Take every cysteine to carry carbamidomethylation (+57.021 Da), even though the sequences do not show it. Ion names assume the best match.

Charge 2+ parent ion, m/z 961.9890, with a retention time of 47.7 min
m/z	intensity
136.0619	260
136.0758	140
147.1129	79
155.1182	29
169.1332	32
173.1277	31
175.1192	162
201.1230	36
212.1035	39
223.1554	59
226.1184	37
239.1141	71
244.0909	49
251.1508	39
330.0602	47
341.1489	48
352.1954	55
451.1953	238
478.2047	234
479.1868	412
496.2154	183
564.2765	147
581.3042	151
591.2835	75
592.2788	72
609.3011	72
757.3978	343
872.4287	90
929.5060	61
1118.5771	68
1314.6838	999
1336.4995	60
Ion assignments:
| m/z | ion |
|---|---|
| 1314.6838 | y12 |
| 479.1868 | b4-17 |
| 757.3978 | y7 |
| 478.2047 | b4-18 |
| 496.2154 | b4 |
| 175.1192 | y1 |
| 581.3042 | a5 |
| 872.4287 | y8 |
| 591.2835 | b5-18 |
| 592.2788 | b5-17 |
| 609.3011 | b5 |
| 239.1141 | internal TH |
| 223.1554 | internal HL-28 |
| 341.1489 | b3-18 |
| 251.1508 | internal HL |
| 201.1230 | internal VT |
| 173.1277 | internal VT-28 |
Peptide call: QETHLPVFVDVTHSTGR
P(correct): 90%
Not ruled out: n/a
Mods: none; Theoretical neutral mass: 1921.9646 Da; Precursor error: -0.6 ppm; Bonds covered: 5 of 16; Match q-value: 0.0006; Measured neutral mass: 1921.963 Da

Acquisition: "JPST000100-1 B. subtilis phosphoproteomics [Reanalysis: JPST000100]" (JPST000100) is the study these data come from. The analysed material came from Bacillus subtilis. Recorded for this sample: extract: phosphopeptide enrichment. Protease: trypsin. Acquisition was done on TripleTOF 5600.